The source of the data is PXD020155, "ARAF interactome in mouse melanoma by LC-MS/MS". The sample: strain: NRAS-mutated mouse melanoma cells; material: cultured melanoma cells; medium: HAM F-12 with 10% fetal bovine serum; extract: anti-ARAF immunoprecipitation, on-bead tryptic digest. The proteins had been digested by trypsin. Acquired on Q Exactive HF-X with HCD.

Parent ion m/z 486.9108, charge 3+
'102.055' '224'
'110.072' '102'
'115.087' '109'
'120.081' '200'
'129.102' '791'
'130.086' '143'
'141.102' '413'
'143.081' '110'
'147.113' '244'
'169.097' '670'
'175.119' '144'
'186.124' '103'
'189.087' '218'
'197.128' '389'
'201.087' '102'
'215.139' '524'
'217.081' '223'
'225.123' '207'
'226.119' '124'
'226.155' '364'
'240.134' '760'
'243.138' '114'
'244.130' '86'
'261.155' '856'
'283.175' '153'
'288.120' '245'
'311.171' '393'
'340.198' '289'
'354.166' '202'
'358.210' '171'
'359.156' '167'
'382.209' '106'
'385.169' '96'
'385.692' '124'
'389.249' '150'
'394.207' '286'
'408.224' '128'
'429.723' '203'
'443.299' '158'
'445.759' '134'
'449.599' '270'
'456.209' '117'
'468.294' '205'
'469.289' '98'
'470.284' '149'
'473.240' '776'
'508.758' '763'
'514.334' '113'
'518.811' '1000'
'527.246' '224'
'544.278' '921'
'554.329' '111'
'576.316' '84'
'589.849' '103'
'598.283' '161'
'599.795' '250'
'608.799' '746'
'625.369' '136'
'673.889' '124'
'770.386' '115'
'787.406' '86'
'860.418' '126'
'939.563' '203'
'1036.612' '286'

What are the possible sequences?
ELEAASAPEERTR - 0.99

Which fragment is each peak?
a(1) (102.055) | y(1) (175.119) | a(2) (215.139) | b(2)-H2O (225.123) | b(2) (243.138) | b(3)-H2O (354.166) | int(SAPE) (385.169) | y(6)-NH3++ (385.692) | y(6)++ (394.207) | y(7)++ (429.723) | y(8)++ (473.240) | y(9)++ (508.758) | y(10)++ (544.278) | y(11)-H2O++ (599.795) | y(11)++ (608.799) | y(6)-NH3 (770.386) | y(6) (787.406)
Probable co-eluting peptide: SEAAPAAPAAAPPAEKAPAKK, charge 4, m/z 486.77; its peaks: y(1) (147.113) | b(2) (217.081) | b(3) (288.120) | b(4) (359.156) | y(4) (443.299) | b(5) (456.209) | y(5) (514.334) | b(6) (527.246) | b(7) (598.283) | y(9) (939.563) | y(10) (1036.612)